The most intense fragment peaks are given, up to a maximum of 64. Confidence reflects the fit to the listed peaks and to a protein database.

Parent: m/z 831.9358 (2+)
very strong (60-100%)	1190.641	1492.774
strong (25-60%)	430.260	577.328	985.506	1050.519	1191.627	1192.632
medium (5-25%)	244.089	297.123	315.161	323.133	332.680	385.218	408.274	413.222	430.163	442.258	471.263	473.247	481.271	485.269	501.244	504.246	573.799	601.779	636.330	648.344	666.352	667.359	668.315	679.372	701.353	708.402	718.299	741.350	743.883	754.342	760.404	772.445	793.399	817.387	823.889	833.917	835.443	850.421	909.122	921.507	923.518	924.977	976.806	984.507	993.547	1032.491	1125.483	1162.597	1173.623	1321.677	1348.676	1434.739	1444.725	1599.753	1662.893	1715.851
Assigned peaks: [(430.260, "y4"), (577.328, "y5"), (1162.597, "y10"), (1348.676, "y11"), (315.161, "b3"), (501.244, "b4"), (701.353, "b6"), (1032.491, "y9-NH3"), (473.247, "a4")]
Likeliest peptide: SVQWLSQQEFPSVK, probability 90%
Mods: none; Precursor error: +9.5 ppm; Share of listed intensity explained: 16%; Bond coverage: 5 of 13; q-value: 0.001; Protein: SPATA31 subfamily H member 1 (Spata31h1, A0A1W2P6U8); Position in protein: 1994-2007; Species: Mus musculus

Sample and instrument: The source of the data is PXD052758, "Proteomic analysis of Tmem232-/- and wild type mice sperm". Source species: Mus musculus. Enzyme used for proteolysis: trypsin. Which instrument? timsTOF Pro. Fragment peaks have been charge-reduced to 1+ wherever their charge could be determined.